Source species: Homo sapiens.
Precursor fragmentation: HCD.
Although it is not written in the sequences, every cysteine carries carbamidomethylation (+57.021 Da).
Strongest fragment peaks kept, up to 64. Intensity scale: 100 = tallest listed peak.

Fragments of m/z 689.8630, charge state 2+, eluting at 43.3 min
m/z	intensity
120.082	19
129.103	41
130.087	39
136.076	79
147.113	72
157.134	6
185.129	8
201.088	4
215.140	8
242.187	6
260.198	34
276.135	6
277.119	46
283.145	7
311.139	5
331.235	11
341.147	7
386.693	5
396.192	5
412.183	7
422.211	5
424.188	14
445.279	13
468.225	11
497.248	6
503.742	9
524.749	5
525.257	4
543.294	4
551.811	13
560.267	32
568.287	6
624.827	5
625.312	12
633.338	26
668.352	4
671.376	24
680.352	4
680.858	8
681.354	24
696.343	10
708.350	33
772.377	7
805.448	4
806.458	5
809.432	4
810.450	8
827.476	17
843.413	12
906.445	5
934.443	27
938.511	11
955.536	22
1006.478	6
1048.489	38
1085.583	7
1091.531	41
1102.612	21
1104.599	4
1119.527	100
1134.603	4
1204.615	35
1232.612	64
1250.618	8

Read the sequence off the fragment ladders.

The precursor, m/z 689.8630 with charge state 2+, has neutral mass 1377.711 Da.

From a start of water plus a proton (19.018), the y ions read from the C-terminal end:
y1 147.113: +128.095 = K
y2 260.198: +113.085 = L/I
y3 331.235: +71.037 = A
y4 445.279: +114.044 = N
y6 671.376: +226.097 = perhaps E + P (order unknown)
y7 827.476: +156.100 = R
y8 955.536: +128.060 = Q
y9 1102.612: +147.076 = F
What is left from the last y ion to MH+: 276.11 = perhaps E + F (order unknown)

The b series is read from the N-terminus and starts from a proton (1.007):
b2 277.119: +276.112 = perhaps E + F (order unknown)
b3 424.188: +147.069 = F
b5 708.350: +284.162 = perhaps Q + R (order unknown)
b7 934.443: +226.093 = perhaps E + P (order unknown)
b8 1048.489: +114.046 = N
b9 1119.527: +71.038 = A
b10 1232.612: +113.085 = L/I
Interval from the last b ion to the full peptide (MH+ less H2O): 128.10 = K

Putting the steps together: (276.112 Da)FQR(226.093 Da)NALK. This is not a full sequence. Leu and Ile weigh the same, so both are written L.

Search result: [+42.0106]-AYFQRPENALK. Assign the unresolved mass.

276.112 Da is [+42.0106]-AY, whose residues add up to 276.111.
226.093 Da is PE, whose residues add up to 226.095.
Total: 1377.704 Da calculated, 1377.711 Da from the precursor.

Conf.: 0.99
Fragment ions: 147.11 [y1], 260.20 [y2], 331.24 [y3], 445.28 [y4], 671.38 [y6], 827.48 [y7], 955.54 [y8], 1102.61 [y9], 551.81 [y9^2], 633.34 [y10^2], 277.12 [b2], 424.19 [b3], 708.35 [b5], 934.44 [b7], 1048.49 [b8], 524.75 [b8^2], 1119.53 [b9], 560.27 [b9^2], 1232.61 [b10], 129.10 [y1-18], 130.09 [y1-17], 242.19 [y2-18], 810.45 [y7-17], 938.51 [y8-17], 1085.58 [y9-17], 543.29 [y9-17^2], 624.83 [y10-17^2], 396.19 [a3], 680.35 [a5], 906.45 [a7], 1091.53 [a9], 1204.62 [a10], 680.86 [precursor-18^2], 681.35 [precursor-17^2], 157.13 [int(AL-28)], 185.13 [int(AL)], 276.14 [int(FQ)], 283.15 [int(YF-28)], 311.14 [int(YF)], 341.15 [int(PEN)], 412.18 [int(PENA)], 497.25 [int(RPEN)], 120.08 [immonium F], 136.08 [immonium Y]